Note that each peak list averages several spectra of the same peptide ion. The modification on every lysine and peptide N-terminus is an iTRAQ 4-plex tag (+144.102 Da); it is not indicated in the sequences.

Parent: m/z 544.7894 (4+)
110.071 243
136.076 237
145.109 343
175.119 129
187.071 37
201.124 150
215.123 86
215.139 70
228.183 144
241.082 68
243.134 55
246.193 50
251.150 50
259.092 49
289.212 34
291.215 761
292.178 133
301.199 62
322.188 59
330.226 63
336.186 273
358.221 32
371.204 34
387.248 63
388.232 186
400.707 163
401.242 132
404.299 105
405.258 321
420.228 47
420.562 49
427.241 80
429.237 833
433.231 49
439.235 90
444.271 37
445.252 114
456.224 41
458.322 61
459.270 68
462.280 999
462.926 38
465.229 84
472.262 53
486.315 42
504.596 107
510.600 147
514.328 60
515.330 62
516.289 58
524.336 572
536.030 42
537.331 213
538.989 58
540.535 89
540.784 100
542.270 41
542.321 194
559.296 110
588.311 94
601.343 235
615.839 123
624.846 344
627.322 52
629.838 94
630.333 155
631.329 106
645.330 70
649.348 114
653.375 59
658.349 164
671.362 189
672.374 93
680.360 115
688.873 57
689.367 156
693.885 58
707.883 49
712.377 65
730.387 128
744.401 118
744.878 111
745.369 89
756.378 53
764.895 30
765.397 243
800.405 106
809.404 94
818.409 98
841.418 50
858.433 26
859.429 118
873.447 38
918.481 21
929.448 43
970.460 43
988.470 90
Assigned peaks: 462.280 -> y3, 429.237 -> b2, 291.215 -> y1, 145.109 -> intact tag, 405.258 -> y2, 336.186 -> b4++, 110.071 -> H immonium, 765.397 -> b11++, 542.321 -> b3, 671.362 -> b4, 388.232 -> y2-NH3, 658.349 -> b9++, 400.707 -> b5++, 630.333 -> y5-NH3, 510.600 -> b11+++, 292.178 -> b1, 401.242 -> a2, 615.839 -> y10-NH3++, 680.360 -> y11-NH3++, 649.348 -> b9-H2O++, 445.252 -> y3-NH3, 744.878 -> y12-NH3++, 559.296 -> y4-NH3, 631.329 -> y5-NH3 isotope, 800.405 -> b5, 540.784 -> precursor-NH3++++ isotope, 629.838 -> b8++, 809.404 -> y13-NH3++, 588.311 -> internal-EEGK, 672.374 -> b4 isotope, 439.235 -> b9+++, 540.535 -> precursor-NH3++++, 745.369 -> y12-NH3++ isotope, 215.123 -> b2++, 465.229 -> b6++, 215.139 -> internal-IE-CO, 241.082 -> internal-EE-H2O, 459.270 -> internal-EGK, 330.226 -> internal-GK, 387.248 -> y2-H2O, 514.328 -> a3, 516.289 -> internal-EGKG, 688.873 -> y11++, 243.134 -> internal-IE, 472.262 -> b10+++, 251.150 -> internal-HI, 707.883 -> b10++, 259.092 -> internal-EE, 420.562 -> b8+++ isotope, 420.228 -> b8+++, 929.448 -> b6, 486.315 -> internal-GKGV, 456.224 -> b6-H2O++, 444.271 -> y3-H2O, 187.071 -> internal-EG, 918.481 -> y8
Candidate peptides:
* FHIEEEGKGVDANGNK, 0.99
PTMs: only the fixed ones; Bonds covered: 13 of 15; Residues whose order the peaks leave open: G7-K8, A12-N13

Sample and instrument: organism=Plasmodium falciparum. Fragmentation mode: HCD.